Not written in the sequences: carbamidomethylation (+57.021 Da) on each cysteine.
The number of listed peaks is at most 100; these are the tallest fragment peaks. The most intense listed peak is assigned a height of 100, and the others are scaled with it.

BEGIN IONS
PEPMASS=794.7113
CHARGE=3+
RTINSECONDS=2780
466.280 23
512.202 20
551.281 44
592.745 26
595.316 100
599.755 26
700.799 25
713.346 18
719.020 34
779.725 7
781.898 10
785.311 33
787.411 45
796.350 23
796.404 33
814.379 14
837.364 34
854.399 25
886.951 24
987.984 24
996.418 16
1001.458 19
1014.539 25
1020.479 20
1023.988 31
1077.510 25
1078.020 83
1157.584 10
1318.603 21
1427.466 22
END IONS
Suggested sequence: NNPEGVKDFGADDDITVEYKR (90%)
Modified residues: none; Elemental formula: C102H156N28O38; Backbone bonds with an ion: 6 of 20; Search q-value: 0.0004; From protein: Candidate alpha-glycosidase Glycoside hydrolase family 13 (Fjoh_2593, A5FGP4); Position in protein: 165-185; Precursor neutral mass: 2381.112 Da; Order not shown by the fragments: P3-G5, V6-D8, G10-V17, Y19-R21
Fragment matches: 466.280 -> y3; 595.316 -> y4; 1077.510 -> y19^2; 512.202 -> b5; 854.399 -> b8; 1001.458 -> b9; 1020.479 -> y18-17^2; 837.364 -> b8-17

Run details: Sample organism: Flavobacterium johnsoniae. Conditions of this sample: medium: CYE medium. Digestion was done with trypsin. The data come from timsTOF Pro.